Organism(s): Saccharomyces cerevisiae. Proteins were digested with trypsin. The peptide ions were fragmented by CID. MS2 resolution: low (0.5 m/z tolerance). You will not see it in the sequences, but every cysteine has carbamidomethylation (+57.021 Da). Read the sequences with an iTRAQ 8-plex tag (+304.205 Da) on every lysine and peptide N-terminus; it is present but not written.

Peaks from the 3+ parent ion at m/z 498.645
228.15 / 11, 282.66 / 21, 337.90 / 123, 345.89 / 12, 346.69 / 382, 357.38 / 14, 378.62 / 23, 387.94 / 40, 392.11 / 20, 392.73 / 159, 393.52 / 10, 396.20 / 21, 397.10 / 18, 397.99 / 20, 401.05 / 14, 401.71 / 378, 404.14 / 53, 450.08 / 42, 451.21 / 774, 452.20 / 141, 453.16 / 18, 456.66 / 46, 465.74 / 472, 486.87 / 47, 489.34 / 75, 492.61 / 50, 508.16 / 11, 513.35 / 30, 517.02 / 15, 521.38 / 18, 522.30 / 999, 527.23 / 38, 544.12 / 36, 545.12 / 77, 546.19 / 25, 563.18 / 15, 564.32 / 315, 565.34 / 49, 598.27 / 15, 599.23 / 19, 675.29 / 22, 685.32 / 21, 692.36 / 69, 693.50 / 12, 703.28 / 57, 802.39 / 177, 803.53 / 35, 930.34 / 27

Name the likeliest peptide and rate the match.
1. VPDSVQLK - confident

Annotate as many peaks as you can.
282.66 → y2 2+
346.69 → y3 2+
392.73 → b5-H2O 2+
396.20 → y4 2+
401.71 → b5 2+
404.14 → b1
451.21 → y1
452.20 → y1 isotope
456.66 → b6-H2O 2+
465.74 → b6 2+
513.35 → b7-H2O 2+
522.30 → b7 2+
564.32 → y2
565.34 → y2 isotope
685.32 → b4-H2O
692.36 → y3
693.50 → y3 isotope
703.28 → b4
802.39 → b5
803.53 → b5 isotope
930.34 → b6

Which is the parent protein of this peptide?
Phosphoribosylaminoimidazole carboxylase (ADE2, P21264), residues 228 to 235.